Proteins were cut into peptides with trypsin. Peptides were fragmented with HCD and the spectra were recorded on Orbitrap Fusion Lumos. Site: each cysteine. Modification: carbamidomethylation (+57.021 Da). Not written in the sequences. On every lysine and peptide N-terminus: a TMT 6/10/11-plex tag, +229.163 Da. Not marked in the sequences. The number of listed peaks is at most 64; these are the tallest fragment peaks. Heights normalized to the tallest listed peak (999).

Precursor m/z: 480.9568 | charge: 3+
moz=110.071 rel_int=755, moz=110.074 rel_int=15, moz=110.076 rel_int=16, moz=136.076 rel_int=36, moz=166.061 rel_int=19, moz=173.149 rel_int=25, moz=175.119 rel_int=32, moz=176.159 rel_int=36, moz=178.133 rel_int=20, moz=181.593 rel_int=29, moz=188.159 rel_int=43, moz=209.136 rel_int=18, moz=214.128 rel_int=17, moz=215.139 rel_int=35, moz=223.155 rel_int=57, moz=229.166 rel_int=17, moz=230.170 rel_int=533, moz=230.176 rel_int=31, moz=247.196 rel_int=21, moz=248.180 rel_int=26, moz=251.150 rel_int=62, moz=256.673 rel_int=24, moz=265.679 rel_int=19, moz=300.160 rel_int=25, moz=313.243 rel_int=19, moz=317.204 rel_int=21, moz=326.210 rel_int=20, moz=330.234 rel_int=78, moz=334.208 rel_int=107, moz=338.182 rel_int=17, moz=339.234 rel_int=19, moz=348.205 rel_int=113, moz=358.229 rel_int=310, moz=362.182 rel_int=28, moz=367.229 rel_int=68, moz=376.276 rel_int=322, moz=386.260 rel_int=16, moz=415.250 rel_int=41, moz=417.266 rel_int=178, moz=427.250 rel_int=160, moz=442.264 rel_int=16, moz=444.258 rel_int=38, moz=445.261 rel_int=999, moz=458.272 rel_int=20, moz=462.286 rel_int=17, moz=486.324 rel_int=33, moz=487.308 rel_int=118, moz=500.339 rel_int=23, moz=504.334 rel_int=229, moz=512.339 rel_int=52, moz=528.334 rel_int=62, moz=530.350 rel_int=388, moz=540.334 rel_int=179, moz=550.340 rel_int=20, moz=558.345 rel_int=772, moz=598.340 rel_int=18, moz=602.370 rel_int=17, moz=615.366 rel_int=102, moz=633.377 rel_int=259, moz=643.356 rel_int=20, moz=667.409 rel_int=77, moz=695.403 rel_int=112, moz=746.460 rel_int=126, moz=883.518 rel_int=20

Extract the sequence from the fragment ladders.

Neutral mass 1439.849 Da (precursor m/z 480.9568, 3+).

In the y series, reading runs from the C-terminus and begins at water plus a proton (19.018):
y1 376.276: +357.258 = K(+229.16)
y2 504.334: +128.058 = Q
y3 633.377: +129.043 = E
y4 746.460: +113.083 = L/I
y5 883.518: +137.058 = H
Subtracting the last y ion from MH+: 557.34 = residues not identified by this step

For the b series, read from the N-terminus and start from a proton (1.007):
b1 358.229: +357.222 = Q with the terminal +229.16
b2 445.261: +87.032 = S
b3 558.345: +113.084 = L/I
b4 695.403: +137.058 = H

Spectrum assigned to QSIHLEQK (calc. 1439.850 Da). The ladders do not distinguish L from I.

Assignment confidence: confident
Peak identities:
mz,ion
376.276,y1
504.334,y2
633.377,y3
746.460,y4
883.518,y5
442.264,y5 2+
358.229,b1
445.261,b2
558.345,b3
695.403,b4
348.205,b4 2+
486.324,y2-H2O
487.308,y2-NH3
615.366,y3-H2O
427.250,b2-H2O
540.334,b3-H2O
330.234,a1
417.266,a2
530.350,a3
667.409,a4
223.155,internal IH-CO
251.150,internal IH
338.182,internal SIH
110.071,imm. H
230.170,intact tag